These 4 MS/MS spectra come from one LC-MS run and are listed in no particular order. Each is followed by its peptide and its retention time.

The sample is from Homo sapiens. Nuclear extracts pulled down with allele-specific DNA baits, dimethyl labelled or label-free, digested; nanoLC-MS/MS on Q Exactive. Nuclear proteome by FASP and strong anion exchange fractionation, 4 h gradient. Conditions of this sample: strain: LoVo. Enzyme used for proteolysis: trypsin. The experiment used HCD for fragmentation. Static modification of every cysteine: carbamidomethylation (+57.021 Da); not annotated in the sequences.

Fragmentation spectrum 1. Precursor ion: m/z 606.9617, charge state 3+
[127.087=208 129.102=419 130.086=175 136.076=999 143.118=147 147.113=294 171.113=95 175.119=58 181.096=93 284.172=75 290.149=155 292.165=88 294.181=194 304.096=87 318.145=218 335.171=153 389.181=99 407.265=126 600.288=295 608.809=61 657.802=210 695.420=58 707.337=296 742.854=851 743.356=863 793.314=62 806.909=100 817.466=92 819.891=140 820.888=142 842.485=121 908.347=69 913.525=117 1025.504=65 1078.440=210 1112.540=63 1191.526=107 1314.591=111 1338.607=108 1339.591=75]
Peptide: [Carbamyl]-YKAVDSSSMREDLFK 99%
Annotation:
129.102 y1-H2O
130.086 y1-NH3
136.076 imm(Y)
143.118 int AV-CO
147.113 y1
171.113 int AV
294.181 y2
318.145 b2-NH3
335.171 b2
389.181 b3-NH3
407.265 y3
600.288 y10²⁺
657.802 y11²⁺
707.337 b6
742.854 y13²⁺
743.356 y13²⁺+i
806.909 y14²⁺
1025.504 y8
1112.540 y9
1314.591 y11
Elution time: 126.6 minutes

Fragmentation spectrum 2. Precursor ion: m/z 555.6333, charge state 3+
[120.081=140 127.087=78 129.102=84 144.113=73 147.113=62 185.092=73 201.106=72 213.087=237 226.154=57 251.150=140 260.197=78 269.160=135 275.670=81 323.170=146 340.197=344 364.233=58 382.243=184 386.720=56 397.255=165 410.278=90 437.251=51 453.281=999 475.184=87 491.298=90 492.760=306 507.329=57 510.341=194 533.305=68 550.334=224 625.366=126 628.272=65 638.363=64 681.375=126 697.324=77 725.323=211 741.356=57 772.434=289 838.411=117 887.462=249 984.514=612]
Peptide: [Carbamyl]-APKIPMPDFDLHLK 99%
Annotation:
120.081 imm(F)
129.102 y1-H2O
147.113 y1
185.092 int PD-CO
213.087 int PD
226.154 int PK
251.150 int LH
260.197 y2
275.670 b5²⁺
323.170 b3-NH3
340.197 b3
364.233 int LHL
386.720 y6²⁺
397.255 y3
453.281 b4
475.184 int PDFD
492.760 y8²⁺
510.341 y4
533.305 b5-NH3
550.334 b5
625.366 y5
681.375 b6
725.323 int PDFDLH
772.434 y6
887.462 y7
984.514 y8
Elution time: 222.4 minutes

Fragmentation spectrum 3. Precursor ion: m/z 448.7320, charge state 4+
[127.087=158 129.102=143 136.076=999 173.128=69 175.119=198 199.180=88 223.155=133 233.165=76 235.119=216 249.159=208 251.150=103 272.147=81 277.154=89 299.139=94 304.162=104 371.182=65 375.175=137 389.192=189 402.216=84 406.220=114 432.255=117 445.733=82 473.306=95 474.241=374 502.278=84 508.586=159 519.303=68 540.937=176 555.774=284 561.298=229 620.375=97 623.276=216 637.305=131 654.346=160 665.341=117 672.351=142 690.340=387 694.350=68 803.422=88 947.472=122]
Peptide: [Carbamyl]-KPHIYYGSLEEKER 99%
Annotation:
136.076 b3³⁺
175.119 y1
235.119 int PH
249.159 int IY-CO
251.150 b2-H2O
272.147 y4-H2O²⁺
277.154 int IY
304.162 y2
389.192 b3-NH3
402.216 y6²⁺
406.220 b3
432.255 y3
445.733 y7²⁺
474.241 y8²⁺
502.278 b4-NH3
508.586 y12³⁺
519.303 b4
540.937 y13³⁺
555.774 y9²⁺
561.298 y4
637.305 y10²⁺
665.341 b5-NH3
690.340 y5
803.422 y6
947.472 y8
Elution time: 68.1 minutes

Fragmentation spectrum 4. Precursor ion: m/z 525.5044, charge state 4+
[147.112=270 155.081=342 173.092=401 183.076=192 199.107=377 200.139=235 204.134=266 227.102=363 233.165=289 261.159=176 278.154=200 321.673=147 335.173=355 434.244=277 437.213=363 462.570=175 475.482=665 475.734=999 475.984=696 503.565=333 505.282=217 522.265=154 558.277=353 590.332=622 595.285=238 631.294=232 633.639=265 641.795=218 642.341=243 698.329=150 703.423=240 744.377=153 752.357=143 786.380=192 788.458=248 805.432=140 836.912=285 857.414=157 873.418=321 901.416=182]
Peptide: EAPETGEERDLMVHNIMK 99%
Annotation:
147.112 y1
173.092 a2
183.076 b2-H2O
278.154 y2
321.673 y5²⁺
462.570 y11³⁺
475.482 y16⁴⁺
475.734 y16⁴⁺+i
475.984 y16⁴⁺+2i
505.282 y4
558.277 y14³⁺
633.639 y16³⁺
642.341 y5
786.380 y13²⁺
836.912 y14²⁺
901.416 y15²⁺
Another precursor seems to contribute: NLHHELELGVVMGK, charge 3, m/z 525.95; its peaks: y2 204.134, y3 335.173, y4 434.244, y6 590.332, b5 631.294, b6 744.377, b7 873.418
Elution time: 108.4 minutes